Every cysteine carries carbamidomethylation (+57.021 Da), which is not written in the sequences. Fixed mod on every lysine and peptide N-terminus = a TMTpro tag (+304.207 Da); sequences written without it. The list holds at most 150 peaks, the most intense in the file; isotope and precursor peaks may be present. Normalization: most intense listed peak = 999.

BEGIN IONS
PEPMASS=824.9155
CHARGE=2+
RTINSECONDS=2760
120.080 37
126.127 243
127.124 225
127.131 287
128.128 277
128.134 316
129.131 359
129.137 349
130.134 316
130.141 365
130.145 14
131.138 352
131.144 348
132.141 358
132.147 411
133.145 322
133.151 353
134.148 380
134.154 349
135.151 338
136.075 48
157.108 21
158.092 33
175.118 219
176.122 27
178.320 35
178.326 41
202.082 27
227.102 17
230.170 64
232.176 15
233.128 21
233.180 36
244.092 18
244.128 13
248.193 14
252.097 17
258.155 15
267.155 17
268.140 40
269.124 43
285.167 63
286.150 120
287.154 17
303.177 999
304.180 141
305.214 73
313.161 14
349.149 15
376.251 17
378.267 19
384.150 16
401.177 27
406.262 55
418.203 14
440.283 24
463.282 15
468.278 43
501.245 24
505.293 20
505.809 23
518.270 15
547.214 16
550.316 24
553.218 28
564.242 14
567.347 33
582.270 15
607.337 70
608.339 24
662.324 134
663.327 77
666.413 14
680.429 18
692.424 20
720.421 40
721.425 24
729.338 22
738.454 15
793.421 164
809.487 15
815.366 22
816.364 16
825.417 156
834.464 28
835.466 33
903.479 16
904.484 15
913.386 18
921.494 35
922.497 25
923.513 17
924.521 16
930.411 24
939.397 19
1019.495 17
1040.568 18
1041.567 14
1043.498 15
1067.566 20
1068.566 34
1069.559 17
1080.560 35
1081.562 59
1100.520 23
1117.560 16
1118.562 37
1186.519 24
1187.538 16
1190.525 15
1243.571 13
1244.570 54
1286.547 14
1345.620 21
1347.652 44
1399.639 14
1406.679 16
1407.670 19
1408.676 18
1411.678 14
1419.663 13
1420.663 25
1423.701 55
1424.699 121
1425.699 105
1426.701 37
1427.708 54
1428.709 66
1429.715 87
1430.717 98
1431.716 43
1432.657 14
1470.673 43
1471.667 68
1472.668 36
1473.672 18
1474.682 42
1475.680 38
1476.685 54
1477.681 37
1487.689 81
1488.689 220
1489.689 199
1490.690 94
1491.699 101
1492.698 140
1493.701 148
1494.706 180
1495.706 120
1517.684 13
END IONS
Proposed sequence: TGSGLNSFYDQR (confident)
Molecular formula: C65[13C]7H110N18[15N]2O24
Share of listed intensity explained: 66%
Cleavages seen: 11 of 11
Protein: E3 SUMO-protein ligase RanBP2 (RANBP2, P49792)
Protein positions: 585-596
Precursor neutral mass: 1647.816 Da
Stretches of unproven order: none
Peak assignments: 120.080: Imm-F, 126.127: reporter, 127.124: reporter, 127.131: reporter, 128.128: reporter, 128.134: reporter, 129.131: reporter, 129.137: reporter, 130.134: reporter, 130.141: reporter, 130.145: reporter, 131.138: reporter, 131.144: reporter, 132.141: reporter, 132.147: reporter, 133.145: reporter, 133.151: reporter, 134.148: reporter, 134.154: reporter, 135.151: reporter, 136.075: Imm-Y, 157.108: y1-H2O+, 158.092: y1-NH3+, 175.118: y1+, 176.122: y1+ isotope, 202.082: int GSG, 285.167: y2-H2O+, 286.150: y2-NH3+, 287.154: y2-NH3+ isotope, 303.177: y2+, 304.180: y2+ isotope, 305.214: whole tag, 349.149: int NSF, 378.267: a1+, 401.177: y3-NH3+, 406.262: b1+, 418.203: y3+, 463.282: b2+, 550.316: b3+, 564.242: y4-NH3+, 607.337: b4+, 608.339: b4+ isotope, 692.424: a5+, 720.421: b5+, 721.425: b5+ isotope, 815.366: y6+, 816.364: y6+ isotope, 834.464: b6+, 903.479: b7-H2O+, 904.484: b7-H2O+ isotope, 921.494: b7+, 922.497: b7+ isotope, 1040.568: a8+, 1041.567: a8+ isotope, 1068.566: b8+, 1243.571: y11+

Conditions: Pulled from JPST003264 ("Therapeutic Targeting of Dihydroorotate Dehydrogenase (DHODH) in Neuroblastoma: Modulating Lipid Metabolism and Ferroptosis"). The sample was sourced from Homo sapiens. Protease: trypsin. Fragmentation was carried out by HCD, with Orbitrap Fusion Lumos as the instrument.